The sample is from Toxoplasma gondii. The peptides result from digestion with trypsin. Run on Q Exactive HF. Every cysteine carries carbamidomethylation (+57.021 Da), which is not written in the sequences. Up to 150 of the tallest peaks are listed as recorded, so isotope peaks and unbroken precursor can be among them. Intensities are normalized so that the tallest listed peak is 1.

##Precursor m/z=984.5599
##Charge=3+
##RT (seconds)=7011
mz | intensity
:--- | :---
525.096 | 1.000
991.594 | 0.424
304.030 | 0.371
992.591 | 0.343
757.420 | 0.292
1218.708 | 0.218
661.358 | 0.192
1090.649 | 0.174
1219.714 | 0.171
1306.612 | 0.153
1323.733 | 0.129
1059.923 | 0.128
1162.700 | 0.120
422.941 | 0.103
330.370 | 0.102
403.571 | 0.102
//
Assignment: ALSIESRPPIQEVIEAGAVPLFVQFLK
Estimated confidence: tentative
Precursor neutral mass: 2950.658 Da
Labelled peaks: 991.594 (y8) | 1090.649 (y9) | 1218.708 (y11) | 757.420 (b7) | 661.358 (b12^2+) | 992.591 (y8 13C) | 1219.714 (y11 13C)